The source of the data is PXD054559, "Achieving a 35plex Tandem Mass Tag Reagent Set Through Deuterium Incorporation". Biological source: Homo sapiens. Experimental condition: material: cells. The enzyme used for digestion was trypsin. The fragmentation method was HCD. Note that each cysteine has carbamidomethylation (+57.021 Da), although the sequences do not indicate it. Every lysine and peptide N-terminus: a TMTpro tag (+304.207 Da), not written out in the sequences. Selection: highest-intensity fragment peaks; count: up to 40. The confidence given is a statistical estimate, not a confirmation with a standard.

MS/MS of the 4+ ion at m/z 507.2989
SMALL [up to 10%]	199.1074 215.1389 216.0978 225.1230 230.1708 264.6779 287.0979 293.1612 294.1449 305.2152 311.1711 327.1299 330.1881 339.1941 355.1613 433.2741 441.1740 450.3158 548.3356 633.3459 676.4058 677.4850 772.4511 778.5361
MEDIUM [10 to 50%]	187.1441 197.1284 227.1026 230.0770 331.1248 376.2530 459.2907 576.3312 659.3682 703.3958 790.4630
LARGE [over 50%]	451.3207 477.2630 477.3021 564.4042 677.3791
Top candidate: GDVTITNDGATILK - 99%
Calculated monoisotopic mass: 2025.1603 Da | Mass error: +3.0 ppm | Share of listed intensity explained: 71% | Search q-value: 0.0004 | Observed mass: 2025.166 Da | Order not fixed by the main ion series: G1-D2, T6-A10
Annotation: 187.1441 internal TI-CO, 197.1284 internal TI-H2O, 215.1389 internal TI, 216.0978 internal TN, 230.0770 internal ND, 287.0979 internal NDG, 305.2152 tag ion, 331.1248 internal TND, 451.3207 y1, 477.2630 b2, 548.3356 a3, 564.4042 y2, 576.3312 b3, 659.3682 b4-H2O, 677.3791 b4, 677.4850 y3, 772.4511 b5-H2O, 778.5361 y4, 790.4630 b5